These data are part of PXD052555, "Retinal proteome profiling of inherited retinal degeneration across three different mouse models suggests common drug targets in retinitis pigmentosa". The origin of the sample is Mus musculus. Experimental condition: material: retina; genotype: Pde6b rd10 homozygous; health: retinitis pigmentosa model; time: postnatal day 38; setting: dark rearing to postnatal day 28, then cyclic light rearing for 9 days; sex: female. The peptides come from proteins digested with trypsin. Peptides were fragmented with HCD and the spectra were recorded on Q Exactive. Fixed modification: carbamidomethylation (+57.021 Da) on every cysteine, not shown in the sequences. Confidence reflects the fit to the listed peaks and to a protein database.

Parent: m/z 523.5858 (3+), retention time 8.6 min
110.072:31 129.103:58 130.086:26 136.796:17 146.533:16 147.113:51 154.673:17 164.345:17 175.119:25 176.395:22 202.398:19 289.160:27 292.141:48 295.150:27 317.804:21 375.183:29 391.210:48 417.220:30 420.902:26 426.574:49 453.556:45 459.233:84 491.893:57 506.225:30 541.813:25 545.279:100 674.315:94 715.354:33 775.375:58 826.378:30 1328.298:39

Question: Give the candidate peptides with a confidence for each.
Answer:
1. PGHVSQTSTEQQNR: 0.99

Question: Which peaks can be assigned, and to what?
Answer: 175.119 -> y(1); 289.160 -> y(2); 417.220 -> y(3); 545.279 -> y(4); 674.315 -> y(5); 775.375 -> y(6); 292.141 -> b(3); 391.210 -> b(4); 110.072 -> imm H

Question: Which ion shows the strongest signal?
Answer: At m/z 545.279 the ion is y(4), which denotes the last 4 residues (QQNR), charge 1+.

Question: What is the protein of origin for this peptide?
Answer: G-patch domain and KOW motifs-containing protein (Gpkow, Q56A08), residues 304 to 317.

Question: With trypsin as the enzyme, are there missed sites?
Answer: No missed sites.